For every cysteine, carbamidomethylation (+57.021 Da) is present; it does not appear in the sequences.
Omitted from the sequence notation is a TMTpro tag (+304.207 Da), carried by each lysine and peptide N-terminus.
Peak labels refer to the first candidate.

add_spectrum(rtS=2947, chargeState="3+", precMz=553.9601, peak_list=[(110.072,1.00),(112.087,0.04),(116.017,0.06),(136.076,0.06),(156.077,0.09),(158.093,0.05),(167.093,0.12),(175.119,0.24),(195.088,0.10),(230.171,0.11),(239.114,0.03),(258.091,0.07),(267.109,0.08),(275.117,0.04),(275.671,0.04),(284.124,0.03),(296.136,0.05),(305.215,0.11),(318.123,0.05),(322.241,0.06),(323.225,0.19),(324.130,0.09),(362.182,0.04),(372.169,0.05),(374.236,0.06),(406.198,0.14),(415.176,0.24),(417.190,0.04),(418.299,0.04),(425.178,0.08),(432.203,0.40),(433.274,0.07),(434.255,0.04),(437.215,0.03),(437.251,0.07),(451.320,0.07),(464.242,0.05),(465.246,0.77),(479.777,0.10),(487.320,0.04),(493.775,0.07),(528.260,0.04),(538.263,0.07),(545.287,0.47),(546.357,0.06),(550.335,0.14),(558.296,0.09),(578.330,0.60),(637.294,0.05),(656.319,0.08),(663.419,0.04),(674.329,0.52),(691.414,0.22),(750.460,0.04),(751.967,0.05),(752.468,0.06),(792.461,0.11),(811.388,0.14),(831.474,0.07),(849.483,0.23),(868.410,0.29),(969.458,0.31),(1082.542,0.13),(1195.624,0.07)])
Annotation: imm H = 110.072 | b1 = 465.246 | b2 = 578.330 | y5 = 674.329 | y4 = 545.287 | y3 = 432.203 | y8 = 969.458 | y7 = 868.410 | y1 = 175.119 | y3-NH3 = 415.176 | b5 = 849.483 | b3 = 691.414 | a2 = 550.335 | y6 = 811.388 | y6++ = 406.198 | y9 = 1082.542 | int. GH-CO = 167.093 | b4 = 792.461 | tag ion = 305.215 | int. GH = 195.088 | b7++ = 558.296 | int. GHE = 324.130 | y5-H2O = 656.319 | int. HE = 267.109 | int. TGHE = 425.178 | b5-H2O = 831.474 | b6++ = 493.775 | a1 = 437.251 | int. PC = 258.091 | y10 = 1195.624 | y2-NH3 = 318.123 | y1-NH3 = 158.093 | int. TGH = 296.136 | y4-NH3 = 528.260 | imm R-NH3 = 112.087 | a3 = 663.419 | int. GHEL = 437.215 | int. HE-CO = 239.114
Possible peptides:
1. CILTGHELPCR: confident, 99%
PTMs: only the fixed ones
Mass error: +1.7 ppm
Intensity explained: 82%
Cleavages seen: 9 of 10
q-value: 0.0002
From protein: Surfeit locus protein 2 (SURF2, Q15527)
Measured neutral mass: 1658.858 Da

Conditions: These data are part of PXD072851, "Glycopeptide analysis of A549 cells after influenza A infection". Experimental condition: organism: Homo sapiens; influenza A virus; strain: A549; material: cells; fraction: F13. Digest: trypsin. Fragmentation: HCD.